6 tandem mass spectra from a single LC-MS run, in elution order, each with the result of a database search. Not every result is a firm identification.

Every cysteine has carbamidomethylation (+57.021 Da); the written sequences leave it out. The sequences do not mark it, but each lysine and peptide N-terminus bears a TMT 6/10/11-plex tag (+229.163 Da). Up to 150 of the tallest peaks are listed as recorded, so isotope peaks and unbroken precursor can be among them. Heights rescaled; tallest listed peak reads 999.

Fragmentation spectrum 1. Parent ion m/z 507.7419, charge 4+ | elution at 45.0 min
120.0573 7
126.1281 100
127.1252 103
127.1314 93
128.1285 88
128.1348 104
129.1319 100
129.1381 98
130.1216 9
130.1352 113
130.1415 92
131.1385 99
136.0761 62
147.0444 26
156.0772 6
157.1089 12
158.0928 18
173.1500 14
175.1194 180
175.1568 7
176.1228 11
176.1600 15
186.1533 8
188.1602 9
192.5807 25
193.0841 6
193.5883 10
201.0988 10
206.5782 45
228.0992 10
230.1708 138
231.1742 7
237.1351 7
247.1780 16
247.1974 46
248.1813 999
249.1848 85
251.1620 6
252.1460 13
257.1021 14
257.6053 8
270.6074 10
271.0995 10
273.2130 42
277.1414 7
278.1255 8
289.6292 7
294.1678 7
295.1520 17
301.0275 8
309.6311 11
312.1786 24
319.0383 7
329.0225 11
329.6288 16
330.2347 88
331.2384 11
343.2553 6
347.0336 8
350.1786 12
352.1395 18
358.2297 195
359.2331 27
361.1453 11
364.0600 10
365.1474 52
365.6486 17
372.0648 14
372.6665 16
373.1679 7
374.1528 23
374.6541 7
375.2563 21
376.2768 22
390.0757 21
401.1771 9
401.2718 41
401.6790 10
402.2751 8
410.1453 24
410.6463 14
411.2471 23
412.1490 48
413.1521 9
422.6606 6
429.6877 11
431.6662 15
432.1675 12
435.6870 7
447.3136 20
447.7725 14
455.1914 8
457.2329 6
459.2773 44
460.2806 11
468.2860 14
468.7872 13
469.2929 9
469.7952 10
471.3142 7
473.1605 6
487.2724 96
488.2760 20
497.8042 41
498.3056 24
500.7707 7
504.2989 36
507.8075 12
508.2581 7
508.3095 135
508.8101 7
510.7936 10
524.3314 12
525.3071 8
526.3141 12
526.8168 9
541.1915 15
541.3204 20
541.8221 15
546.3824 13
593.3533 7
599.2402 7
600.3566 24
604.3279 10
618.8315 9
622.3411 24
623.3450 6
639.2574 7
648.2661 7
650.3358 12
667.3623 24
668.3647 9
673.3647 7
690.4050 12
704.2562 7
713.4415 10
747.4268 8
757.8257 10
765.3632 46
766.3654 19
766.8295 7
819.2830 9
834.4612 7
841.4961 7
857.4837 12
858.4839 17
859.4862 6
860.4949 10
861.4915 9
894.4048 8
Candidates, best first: none found

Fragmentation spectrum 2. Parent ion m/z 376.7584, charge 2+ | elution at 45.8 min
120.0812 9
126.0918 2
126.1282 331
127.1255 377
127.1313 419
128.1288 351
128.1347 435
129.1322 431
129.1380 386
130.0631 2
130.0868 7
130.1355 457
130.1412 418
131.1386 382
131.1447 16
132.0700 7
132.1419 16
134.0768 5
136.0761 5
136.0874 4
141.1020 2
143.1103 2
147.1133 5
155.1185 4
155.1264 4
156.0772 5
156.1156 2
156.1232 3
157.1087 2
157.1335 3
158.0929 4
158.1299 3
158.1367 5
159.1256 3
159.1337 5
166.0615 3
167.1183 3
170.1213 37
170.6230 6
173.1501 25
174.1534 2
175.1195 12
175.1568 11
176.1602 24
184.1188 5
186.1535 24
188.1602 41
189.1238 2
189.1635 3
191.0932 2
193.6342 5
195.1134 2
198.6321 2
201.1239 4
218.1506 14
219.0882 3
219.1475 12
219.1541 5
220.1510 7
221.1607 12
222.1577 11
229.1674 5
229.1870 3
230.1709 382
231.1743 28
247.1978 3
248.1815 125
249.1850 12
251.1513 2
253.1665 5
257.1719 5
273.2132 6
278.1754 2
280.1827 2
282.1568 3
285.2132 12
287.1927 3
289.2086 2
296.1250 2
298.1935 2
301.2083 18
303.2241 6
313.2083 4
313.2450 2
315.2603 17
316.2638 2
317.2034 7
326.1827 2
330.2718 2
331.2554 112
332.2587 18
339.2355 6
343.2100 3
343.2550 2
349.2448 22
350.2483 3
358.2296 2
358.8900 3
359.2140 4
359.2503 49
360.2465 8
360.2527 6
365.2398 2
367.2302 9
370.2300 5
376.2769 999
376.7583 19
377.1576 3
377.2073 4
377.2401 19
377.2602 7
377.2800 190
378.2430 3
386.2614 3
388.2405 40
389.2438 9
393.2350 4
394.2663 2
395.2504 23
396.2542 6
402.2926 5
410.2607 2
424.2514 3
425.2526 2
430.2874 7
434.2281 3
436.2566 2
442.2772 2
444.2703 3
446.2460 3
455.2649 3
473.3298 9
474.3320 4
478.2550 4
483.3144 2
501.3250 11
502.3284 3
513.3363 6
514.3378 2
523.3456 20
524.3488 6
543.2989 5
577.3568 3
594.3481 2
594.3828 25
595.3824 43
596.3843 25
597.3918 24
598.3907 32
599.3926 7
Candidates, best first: no peptide assigned

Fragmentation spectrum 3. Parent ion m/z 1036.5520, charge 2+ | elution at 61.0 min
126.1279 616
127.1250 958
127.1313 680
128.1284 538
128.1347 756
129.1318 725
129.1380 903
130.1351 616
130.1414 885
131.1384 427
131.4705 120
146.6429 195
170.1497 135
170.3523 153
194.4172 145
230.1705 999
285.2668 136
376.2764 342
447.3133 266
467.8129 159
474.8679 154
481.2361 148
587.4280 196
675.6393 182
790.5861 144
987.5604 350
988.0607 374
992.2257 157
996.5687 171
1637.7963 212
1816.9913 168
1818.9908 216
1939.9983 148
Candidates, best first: none found

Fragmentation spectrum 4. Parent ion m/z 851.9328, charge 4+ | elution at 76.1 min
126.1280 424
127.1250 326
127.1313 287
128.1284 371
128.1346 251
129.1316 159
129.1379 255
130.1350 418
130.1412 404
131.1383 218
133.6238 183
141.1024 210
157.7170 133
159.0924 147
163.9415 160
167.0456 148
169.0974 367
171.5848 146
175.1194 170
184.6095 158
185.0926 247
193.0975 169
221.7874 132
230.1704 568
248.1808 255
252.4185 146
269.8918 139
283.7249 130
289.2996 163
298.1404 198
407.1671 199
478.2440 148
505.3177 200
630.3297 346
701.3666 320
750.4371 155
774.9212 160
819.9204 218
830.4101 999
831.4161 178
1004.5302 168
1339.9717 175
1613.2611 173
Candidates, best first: no confident match

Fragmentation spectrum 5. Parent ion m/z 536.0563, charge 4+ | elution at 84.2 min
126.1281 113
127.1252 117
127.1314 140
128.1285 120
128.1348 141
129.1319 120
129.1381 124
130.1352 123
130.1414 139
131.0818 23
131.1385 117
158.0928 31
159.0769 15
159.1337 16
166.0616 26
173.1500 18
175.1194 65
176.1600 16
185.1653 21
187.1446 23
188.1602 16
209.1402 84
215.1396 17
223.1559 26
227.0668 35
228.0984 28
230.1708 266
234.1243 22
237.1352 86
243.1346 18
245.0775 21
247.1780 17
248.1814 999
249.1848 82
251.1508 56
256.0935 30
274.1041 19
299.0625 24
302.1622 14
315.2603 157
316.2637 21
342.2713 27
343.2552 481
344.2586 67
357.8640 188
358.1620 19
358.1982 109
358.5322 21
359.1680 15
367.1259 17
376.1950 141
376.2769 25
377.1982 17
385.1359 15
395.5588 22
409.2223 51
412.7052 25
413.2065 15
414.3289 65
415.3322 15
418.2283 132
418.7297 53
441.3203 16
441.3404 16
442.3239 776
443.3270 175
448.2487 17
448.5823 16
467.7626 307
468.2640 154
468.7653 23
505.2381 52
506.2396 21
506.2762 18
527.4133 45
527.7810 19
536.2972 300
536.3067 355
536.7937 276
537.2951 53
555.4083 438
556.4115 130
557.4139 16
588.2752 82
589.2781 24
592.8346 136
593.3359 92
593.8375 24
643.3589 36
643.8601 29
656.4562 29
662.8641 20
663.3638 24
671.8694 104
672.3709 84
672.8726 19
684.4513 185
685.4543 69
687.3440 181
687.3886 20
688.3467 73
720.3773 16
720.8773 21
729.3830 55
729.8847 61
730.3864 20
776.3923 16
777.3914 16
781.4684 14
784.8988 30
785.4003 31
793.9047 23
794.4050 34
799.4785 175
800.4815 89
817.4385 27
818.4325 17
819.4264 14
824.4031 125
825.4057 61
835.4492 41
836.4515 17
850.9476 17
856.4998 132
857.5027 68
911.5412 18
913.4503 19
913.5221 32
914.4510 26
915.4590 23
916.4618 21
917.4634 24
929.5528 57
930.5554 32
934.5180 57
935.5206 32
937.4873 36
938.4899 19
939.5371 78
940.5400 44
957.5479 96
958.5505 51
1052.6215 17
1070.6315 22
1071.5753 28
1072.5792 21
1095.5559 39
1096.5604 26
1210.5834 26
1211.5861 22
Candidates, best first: unassigned

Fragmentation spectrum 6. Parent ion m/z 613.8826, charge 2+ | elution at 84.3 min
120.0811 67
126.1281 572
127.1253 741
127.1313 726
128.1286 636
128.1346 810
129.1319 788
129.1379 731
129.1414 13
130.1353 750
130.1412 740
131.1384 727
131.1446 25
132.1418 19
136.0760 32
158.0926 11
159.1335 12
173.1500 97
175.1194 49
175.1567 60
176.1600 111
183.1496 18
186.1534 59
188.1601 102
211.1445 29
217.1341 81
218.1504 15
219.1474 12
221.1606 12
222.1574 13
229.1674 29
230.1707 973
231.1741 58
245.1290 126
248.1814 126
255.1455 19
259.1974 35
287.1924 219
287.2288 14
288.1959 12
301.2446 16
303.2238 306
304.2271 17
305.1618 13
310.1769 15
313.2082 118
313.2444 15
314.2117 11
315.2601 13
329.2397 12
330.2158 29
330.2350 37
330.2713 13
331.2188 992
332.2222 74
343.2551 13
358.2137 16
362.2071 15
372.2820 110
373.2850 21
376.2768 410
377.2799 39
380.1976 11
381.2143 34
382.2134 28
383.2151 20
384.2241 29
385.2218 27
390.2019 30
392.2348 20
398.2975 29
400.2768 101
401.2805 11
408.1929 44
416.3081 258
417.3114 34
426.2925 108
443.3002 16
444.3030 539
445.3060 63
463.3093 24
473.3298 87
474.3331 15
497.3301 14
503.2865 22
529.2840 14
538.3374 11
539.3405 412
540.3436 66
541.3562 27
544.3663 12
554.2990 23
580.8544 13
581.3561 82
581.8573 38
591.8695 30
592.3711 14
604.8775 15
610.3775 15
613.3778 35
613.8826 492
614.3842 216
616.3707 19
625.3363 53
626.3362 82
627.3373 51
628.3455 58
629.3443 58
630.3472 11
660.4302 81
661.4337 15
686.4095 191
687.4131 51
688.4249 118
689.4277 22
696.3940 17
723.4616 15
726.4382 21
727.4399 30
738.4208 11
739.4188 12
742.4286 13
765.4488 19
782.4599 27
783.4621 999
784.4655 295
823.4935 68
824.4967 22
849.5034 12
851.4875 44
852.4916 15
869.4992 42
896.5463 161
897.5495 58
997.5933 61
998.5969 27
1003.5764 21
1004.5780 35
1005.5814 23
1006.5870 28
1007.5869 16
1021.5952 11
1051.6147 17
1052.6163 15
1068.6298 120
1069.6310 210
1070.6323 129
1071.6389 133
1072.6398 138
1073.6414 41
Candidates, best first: no confident match

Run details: The specimen is from Mus musculus. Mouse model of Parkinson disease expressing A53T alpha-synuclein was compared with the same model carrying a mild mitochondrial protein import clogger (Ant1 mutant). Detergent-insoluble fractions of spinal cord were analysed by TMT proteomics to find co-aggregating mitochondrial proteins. Sample conditions: material: spinal cord, Triton X-100 insoluble fraction; extract: 0.5% Triton X-100 insoluble fraction. Protease for the digest: trypsin. The instrument used was Orbitrap Fusion Lumos.